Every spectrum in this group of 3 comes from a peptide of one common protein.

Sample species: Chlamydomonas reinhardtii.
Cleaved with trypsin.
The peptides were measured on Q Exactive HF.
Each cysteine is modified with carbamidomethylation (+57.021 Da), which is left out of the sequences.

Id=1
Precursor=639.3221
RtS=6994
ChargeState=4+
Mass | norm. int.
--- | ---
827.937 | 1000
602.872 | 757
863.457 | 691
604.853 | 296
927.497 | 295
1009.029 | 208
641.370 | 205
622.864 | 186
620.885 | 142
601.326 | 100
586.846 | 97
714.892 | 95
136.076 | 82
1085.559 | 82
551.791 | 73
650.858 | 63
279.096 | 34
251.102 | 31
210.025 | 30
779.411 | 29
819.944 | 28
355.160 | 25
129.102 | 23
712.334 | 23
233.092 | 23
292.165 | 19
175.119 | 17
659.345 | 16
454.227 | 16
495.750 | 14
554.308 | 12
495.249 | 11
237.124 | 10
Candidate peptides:
  YDSATYKAPEQVVLYFNAYRR [0.99]
Matched peaks: 136.076 [Y immonium]; 175.119 [y1]; 251.102 [a2]; 279.096 [b2]; 292.165 [internal YK]; 355.160 [internal PEQ]; 454.227 [internal PEQV]; 495.249 [y7^2]; 495.750 [y7^2 13C]; 551.791 [y8^2]; 601.326 [y9^2]; 650.858 [y10^2]; 714.892 [y11^2]; 779.411 [y12^2]; 827.937 [y13^2]; 863.457 [y14^2]; 927.497 [y15^2]; 1009.029 [y16^2]; 1085.559 [y8-NH3]

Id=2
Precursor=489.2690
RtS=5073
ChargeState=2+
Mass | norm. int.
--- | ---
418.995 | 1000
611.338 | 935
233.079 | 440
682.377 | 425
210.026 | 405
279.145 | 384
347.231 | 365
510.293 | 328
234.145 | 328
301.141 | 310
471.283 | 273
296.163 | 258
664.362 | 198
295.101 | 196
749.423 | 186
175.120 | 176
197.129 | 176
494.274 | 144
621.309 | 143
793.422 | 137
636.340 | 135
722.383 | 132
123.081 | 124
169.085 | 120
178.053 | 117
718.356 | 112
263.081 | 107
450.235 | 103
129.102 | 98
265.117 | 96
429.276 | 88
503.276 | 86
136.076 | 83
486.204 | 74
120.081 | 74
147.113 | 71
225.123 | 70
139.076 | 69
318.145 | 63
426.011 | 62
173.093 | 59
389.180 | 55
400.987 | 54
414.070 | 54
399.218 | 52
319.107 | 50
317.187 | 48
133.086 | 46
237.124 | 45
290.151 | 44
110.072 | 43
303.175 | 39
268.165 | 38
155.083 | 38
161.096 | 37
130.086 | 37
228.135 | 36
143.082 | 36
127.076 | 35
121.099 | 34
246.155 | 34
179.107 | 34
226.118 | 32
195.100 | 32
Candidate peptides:
  [Gln->pyro-Glu]-QLAATYLSK [0.99]
Matched peaks: 129.102 [y1-H2O]; 130.086 [y1-NH3]; 136.076 [Y immonium]; 147.113 [y1]; 197.129 [a2]; 225.123 [b2]; 234.145 [y2]; 268.165 [a3]; 296.163 [b3]; 347.231 [y3]; 450.235 [b5-H2O]; 510.293 [y4]; 611.338 [y5]; 664.362 [y6-H2O]; 682.377 [y6]

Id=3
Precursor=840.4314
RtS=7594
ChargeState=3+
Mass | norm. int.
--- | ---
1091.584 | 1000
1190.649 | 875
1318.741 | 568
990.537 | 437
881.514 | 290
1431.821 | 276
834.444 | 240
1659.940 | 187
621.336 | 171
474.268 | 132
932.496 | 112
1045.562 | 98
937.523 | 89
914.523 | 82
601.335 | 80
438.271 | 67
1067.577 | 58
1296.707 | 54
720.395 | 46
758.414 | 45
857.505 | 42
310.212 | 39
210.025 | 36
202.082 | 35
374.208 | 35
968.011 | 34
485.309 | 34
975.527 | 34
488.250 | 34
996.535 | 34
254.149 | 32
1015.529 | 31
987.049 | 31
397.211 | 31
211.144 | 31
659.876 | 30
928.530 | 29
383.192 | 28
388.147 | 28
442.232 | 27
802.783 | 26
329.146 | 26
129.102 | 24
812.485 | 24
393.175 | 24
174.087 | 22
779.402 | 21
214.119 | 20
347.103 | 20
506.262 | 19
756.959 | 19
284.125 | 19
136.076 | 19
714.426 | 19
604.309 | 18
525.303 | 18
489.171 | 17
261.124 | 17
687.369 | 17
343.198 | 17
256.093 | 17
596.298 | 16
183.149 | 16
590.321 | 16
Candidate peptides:
  NSADCVNVDLLKVTGVNVFPTTR [0.99]
Matched peaks: 174.087 [a2]; 202.082 [b2]; 214.119 [internal VN]; 256.093 [b3-NH3]; 329.146 [internal NVD]; 347.103 [internal ADC]; 388.147 [b4]; 442.232 [internal NVDL]; 474.268 [y4]; 604.309 [y5-NH3]; 621.336 [y5]; 659.876 [y12^2]; 720.395 [y6]; 834.444 [y7]; 990.537 [y9]; 1091.584 [y10]; 1190.649 [y11]; 1318.741 [y12]; 1431.821 [y13]; 1659.940 [y15]

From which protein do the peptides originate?
Flagellar associated protein (CHLRE_02g081050v5, A0A2K3E0J7).

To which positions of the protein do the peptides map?
NSADCVNVDLLKVTGVNVFPTTR (25-47), QLAATYLSK (237-245), YDSATYKAPEQVVLYFNAYRR (262-282).

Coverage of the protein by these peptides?
That is 53 of 529 residues, so 10%.